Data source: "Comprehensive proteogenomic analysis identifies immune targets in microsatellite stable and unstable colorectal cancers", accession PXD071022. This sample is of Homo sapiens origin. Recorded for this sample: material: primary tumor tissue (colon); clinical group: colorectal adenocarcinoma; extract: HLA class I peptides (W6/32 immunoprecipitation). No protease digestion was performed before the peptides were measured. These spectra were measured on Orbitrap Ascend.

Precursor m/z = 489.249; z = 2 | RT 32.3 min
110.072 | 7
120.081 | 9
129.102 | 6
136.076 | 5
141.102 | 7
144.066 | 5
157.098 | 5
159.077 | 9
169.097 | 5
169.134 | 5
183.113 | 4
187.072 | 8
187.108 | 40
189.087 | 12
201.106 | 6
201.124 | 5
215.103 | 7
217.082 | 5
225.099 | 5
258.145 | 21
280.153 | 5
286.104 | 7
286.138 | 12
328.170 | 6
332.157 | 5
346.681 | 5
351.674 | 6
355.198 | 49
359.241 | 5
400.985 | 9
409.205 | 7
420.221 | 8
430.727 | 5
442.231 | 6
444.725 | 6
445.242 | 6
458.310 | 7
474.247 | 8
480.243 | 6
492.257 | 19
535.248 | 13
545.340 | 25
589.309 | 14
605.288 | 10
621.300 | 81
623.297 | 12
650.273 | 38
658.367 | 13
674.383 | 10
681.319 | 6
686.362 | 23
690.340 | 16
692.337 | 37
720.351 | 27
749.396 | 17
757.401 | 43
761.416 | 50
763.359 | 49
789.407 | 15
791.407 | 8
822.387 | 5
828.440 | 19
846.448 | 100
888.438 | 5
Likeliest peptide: MPVAHSPPAA
How sure: 99%
Modified residues: none | Formula: C43H68N12O12S | Matched intensity: 34% | Bond coverage: 8 of 9 | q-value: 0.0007 | Protein match: Insulin receptor substrate 2 (IRS2, Q9Y4H2) | Location: 433-442 | Organism: Homo sapiens | Residues the ladder does not order: A4-H5
Peak identities: 110.07 imm. H, 201.11 a2, 258.15 y3, 328.17 b3, 351.67 b7-H2O²⁺, 355.20 y4, 409.21 b8²⁺, 442.23 y5, 444.73 b9²⁺, 480.24 precursor-H2O²⁺, 492.26 internal-PVAHS, 589.31 internal-PVAHSP, 605.29 b6-H2O, 623.30 b6, 720.35 b7, 749.40 y8, 828.44 y9-H2O, 846.45 y9, 888.44 b9